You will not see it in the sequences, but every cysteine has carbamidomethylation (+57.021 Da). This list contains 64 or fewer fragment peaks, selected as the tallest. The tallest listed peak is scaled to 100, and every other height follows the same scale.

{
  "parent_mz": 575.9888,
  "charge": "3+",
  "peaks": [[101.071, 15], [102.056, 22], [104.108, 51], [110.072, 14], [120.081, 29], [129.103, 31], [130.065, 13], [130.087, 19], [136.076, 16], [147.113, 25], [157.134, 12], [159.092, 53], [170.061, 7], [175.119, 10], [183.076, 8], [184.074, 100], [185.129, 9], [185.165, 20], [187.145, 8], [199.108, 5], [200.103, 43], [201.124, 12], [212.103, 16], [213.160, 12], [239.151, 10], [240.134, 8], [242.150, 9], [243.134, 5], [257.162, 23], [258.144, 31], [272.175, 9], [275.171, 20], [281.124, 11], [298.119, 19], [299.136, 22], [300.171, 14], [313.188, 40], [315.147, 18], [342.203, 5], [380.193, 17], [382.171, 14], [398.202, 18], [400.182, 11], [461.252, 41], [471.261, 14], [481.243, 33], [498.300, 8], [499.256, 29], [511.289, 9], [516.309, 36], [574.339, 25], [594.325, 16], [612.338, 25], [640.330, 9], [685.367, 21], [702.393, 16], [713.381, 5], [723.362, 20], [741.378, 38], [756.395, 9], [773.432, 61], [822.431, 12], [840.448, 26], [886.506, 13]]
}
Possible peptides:
1) TPNSVLEVIAQLWQK: 0.99
Modifications: none | Matched intensity: 71% | Protein: Mitochondrial fusion and transport protein Ugo1 (NCU07793, Q1K636) | Residues: 203-217 | Protein's organism: Neurospora crassa | Residues the ladder does not order: T1-P2, N3-S4
Peak annotations: 147.113: y1; 275.171: y2; 461.252: y3; 574.339: y4; 702.393: y5; 773.432: y6; 886.506: y7; 199.108: b2; 400.182: b4; 499.256: b5; 612.338: b6; 741.378: b7; 840.448: b8; 129.103: y1-H2O; 130.087: y1-NH3; 257.162: y2-H2O; 258.144: y2-NH3; 685.367: y5-NH3; 756.395: y6-NH3; 382.171: b4-H2O; 481.243: b5-H2O; 594.325: b6-H2O; 723.362: b7-H2O; 822.431: b8-H2O; 713.381: a7; 157.134: internal-IA-CO; 185.129: internal-IA; 185.165: internal-VL-CO; 200.103: internal-AQ; 212.103: internal-PN; 213.160: internal-VL; 242.150: internal-QL; 243.134: internal-LE; 272.175: internal-LW-CO; 281.124: internal-PNS-H2O; 299.136: internal-PNS; 300.171: internal-LW; 313.188: internal-IAQ; 315.147: internal-WQ; 342.203: internal-VLE; 398.202: internal-PNSV; 511.289: internal-PNSVL; 640.330: internal-PNSVLE; 101.071: imm(Q); 102.056: imm(E); 159.092: imm(W)

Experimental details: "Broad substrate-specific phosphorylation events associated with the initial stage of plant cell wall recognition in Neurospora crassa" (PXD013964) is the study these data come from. The sample comes from Neurospora crassa. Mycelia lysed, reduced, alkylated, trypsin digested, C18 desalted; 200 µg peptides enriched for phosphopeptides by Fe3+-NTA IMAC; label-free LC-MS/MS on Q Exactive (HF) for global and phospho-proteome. The sample: strain: FGSC 2489; genotype: wild type; medium: Vogel's salts, pre-grown on 2% sucrose; treatment: D-galacturonic acid + L-rhamnose; dose: 1 mM each; time: 2 minute. Proteins were proteolysed with trypsin.